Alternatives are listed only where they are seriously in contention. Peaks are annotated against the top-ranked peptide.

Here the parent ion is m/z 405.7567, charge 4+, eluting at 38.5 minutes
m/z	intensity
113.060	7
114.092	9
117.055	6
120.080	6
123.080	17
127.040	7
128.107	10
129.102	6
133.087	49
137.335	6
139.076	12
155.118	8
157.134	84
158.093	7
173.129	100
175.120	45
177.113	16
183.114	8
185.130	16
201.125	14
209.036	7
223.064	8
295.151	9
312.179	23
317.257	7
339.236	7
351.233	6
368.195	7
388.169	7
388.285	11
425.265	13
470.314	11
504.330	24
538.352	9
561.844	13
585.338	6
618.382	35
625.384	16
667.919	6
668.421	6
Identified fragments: 175.120 [y1 +R]; 312.179 [y2 +H]; 425.265 [y3 +I]; 538.352 [y4 +L]; 625.384 [y5 +S]; 504.330 [y8^2 +RIL]; 561.844 [y9^2 +D]; 618.382 [y10^2 +L]; 667.919 [y11^2 +V]; 185.130 [b2 +AL]; 158.093 [y1-NH3]; 295.151 [y2-NH3]; 157.134 [a2]; 173.129 [int(TV-CO)]; 183.114 [int(TV-H2O)]; 201.125 [int(TV)]; 470.314 [int(RILS)]; 668.421 [y11^2+i]
Shortlist:
1) ALTVLDRILSLIHR [high]
Modifications: none; Molecular formula: C73H130N22O19; Calculated mass: 1618.9883 Da; Share of listed intensity explained: 66%; Bond coverage: 10 of 13; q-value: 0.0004; Neutral mass: 1618.998 Da; Residues the ladder does not order: A1-L2, R7-L9

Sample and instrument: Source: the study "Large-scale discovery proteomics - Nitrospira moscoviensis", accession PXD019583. In terms of species, the sample is from Nitrospira moscoviensis. Sample details: strain: M-1; genome: NZ_CP011801.1; material: cells; medium: NOB mineral salts medium with nitrite; setting: membrane bioreactor, steady state; extract: membrane protein fraction (DDM solubilised). The peptides come from proteins digested with trypsin. Instrument = Q Exactive.